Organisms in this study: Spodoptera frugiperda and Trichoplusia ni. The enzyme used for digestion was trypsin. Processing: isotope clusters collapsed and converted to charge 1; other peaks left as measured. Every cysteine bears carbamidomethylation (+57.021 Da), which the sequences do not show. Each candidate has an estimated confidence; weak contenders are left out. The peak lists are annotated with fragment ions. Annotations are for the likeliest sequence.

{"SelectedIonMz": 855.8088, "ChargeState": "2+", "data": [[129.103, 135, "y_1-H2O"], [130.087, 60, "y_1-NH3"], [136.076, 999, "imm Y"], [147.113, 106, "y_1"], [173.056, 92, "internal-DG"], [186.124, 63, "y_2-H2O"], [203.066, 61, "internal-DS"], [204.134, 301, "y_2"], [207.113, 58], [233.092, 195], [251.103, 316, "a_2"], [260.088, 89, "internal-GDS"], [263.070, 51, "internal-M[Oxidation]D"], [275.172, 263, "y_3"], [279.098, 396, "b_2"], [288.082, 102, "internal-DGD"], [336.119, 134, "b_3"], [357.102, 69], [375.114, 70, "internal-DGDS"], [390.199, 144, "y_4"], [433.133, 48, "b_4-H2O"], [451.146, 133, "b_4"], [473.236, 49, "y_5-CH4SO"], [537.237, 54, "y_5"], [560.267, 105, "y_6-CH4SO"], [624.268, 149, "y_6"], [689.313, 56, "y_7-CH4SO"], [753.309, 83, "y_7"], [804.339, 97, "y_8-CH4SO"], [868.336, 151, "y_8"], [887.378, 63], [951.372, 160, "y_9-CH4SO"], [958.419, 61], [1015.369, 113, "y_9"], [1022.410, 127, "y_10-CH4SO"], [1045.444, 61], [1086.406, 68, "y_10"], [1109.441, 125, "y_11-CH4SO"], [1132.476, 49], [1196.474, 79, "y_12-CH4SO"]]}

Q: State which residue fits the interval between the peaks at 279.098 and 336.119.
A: Observed 57.021, residue mass 57.021, matched to glycine (G).

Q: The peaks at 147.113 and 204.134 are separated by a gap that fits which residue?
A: The observed gap, 57.021, agrees with the residue mass of glycine (G), 57.021.

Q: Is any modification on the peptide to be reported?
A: Yep: oxidation on M8 and oxidation on M12.

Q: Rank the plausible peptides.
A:
1) YDGDSSAM[Oxidation]DESM[Oxidation]DAGK - 99%

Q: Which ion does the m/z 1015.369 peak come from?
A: The identity of the m/z 1015.369 peak is y_9: the last 9 residues (MDESMDAGK), charge 1+.

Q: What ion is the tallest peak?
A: The peak at m/z 136.076 is imm Y: the immonium ion of tyrosine.

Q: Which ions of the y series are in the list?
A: y1, y2, y3, y4, y5, y6, y7, y8, y9 and y10.

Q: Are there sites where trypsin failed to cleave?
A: Zero.